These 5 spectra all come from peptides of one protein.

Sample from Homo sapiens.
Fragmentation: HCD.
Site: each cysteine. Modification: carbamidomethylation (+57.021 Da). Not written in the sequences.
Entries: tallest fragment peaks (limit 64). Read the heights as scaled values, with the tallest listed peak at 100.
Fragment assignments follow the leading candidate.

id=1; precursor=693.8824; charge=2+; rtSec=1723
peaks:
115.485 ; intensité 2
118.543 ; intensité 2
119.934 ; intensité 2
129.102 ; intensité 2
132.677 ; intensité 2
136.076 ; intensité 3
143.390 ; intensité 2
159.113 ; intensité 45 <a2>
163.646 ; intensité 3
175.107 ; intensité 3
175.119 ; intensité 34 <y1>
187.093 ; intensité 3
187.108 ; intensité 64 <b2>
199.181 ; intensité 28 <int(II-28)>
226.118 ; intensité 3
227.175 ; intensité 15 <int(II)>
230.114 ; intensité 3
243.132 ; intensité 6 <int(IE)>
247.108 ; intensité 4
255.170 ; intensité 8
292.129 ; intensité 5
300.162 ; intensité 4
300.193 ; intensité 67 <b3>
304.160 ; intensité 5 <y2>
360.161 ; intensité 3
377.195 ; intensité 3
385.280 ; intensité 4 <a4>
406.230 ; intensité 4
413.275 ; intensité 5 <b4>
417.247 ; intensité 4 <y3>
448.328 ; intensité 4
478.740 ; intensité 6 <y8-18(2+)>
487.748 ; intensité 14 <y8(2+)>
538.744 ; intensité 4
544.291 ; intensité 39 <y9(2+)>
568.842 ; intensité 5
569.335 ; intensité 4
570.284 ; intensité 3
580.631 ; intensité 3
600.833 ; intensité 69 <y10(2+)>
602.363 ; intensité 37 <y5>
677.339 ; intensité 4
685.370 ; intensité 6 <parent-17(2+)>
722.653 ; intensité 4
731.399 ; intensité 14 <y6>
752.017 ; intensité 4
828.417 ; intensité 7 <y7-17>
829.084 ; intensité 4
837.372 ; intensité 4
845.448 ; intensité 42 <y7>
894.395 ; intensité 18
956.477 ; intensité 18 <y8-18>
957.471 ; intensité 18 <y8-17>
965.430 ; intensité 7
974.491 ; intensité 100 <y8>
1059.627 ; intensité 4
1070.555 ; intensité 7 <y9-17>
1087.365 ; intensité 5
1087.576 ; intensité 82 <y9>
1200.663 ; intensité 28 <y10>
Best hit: SVIIENEGKLER (secure)

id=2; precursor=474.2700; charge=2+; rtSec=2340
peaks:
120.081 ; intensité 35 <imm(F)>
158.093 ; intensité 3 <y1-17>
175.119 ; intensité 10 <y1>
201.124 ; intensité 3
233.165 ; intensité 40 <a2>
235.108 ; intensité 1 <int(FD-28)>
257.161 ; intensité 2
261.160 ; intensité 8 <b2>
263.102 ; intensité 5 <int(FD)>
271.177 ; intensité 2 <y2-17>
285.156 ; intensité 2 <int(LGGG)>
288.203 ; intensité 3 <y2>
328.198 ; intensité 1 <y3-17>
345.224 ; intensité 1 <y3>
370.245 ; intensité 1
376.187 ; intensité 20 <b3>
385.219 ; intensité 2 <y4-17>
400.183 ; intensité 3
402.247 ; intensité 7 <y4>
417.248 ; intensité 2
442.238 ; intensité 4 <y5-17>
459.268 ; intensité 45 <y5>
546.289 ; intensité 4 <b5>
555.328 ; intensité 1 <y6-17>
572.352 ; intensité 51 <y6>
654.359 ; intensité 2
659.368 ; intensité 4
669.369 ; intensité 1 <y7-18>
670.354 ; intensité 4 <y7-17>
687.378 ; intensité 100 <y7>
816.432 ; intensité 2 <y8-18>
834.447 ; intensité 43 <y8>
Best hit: IFDLGGGIR (secure)

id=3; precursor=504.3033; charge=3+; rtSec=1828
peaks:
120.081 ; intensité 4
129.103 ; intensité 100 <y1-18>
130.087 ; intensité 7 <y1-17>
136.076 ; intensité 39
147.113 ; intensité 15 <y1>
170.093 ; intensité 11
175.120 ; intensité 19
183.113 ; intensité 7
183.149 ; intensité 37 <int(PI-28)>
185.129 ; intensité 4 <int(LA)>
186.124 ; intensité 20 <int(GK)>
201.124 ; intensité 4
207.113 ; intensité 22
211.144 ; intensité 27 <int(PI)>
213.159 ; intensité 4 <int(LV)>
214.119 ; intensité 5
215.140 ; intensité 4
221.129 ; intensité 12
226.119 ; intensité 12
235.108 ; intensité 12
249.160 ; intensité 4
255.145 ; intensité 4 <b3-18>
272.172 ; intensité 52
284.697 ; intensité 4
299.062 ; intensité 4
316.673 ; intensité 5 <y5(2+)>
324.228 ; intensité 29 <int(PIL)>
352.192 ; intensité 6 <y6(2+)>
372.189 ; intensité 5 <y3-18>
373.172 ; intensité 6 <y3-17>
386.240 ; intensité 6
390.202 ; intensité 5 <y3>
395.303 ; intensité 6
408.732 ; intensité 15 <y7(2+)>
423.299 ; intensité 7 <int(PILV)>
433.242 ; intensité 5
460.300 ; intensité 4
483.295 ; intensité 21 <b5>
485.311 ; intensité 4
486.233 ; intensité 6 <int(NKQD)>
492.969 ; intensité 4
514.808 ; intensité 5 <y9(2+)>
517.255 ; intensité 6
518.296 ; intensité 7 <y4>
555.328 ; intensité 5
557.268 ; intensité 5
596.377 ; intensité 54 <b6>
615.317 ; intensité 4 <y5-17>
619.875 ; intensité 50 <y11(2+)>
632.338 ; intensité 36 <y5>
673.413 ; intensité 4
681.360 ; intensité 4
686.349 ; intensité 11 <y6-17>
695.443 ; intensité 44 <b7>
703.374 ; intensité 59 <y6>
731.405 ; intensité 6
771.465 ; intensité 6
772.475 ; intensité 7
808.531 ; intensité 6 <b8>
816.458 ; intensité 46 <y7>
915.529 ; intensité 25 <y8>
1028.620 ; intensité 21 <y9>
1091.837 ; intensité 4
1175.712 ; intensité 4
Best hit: SGKPILVLANKQDK (secure)

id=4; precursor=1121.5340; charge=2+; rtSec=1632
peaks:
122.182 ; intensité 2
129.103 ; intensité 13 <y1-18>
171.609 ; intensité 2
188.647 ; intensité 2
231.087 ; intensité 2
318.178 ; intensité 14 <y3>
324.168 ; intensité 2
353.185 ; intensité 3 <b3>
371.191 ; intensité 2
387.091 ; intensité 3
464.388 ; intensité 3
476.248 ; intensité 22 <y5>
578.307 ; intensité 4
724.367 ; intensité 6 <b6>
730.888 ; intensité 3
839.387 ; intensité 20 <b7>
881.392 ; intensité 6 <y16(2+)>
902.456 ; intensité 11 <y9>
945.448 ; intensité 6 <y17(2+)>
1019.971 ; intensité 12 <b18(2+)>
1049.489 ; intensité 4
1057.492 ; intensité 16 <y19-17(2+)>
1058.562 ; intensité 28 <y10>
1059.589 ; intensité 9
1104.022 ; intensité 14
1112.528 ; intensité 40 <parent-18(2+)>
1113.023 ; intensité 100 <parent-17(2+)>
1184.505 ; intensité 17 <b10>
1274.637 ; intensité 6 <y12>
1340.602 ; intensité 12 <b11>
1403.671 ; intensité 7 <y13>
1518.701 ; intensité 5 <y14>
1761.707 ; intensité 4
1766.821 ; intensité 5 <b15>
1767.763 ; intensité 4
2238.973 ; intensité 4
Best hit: (-17.03)-QQLKNEDETDRPSLESANGK (secure)

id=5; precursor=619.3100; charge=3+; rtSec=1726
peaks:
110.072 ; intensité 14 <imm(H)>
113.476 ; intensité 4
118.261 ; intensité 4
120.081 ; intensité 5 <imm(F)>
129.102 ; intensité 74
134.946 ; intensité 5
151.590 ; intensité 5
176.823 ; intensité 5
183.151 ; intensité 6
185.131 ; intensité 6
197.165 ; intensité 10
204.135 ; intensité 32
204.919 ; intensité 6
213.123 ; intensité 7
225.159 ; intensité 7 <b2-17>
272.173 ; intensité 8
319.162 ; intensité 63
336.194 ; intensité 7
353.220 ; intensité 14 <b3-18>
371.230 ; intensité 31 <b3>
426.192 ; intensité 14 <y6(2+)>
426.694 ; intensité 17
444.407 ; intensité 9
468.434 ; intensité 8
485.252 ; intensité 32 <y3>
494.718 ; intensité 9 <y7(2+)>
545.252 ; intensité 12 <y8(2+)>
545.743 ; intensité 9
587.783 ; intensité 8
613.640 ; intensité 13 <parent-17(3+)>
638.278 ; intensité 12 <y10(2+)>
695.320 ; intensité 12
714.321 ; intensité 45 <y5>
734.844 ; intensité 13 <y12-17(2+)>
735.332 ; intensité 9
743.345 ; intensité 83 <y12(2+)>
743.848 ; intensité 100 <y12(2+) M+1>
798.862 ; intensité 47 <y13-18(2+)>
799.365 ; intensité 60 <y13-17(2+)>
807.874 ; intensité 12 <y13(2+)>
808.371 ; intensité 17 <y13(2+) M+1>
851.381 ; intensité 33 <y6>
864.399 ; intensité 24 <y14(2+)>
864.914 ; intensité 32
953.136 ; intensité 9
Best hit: KLEPLGETHHNDFYR (secure)

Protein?
ADP-ribosylation factor-like protein 13B (ARL13B, Q3SXY8).

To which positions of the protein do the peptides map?
IFDLGGGIR (69-77), SGKPILVLANKQDK (121-134), SVIIENEGKLER (262-273), QQLKNEDETDRPSLESANGK (326-345), KLEPLGETHHNDFYR (393-407).

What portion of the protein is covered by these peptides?
Out of 428 residues, 70; that is 16%.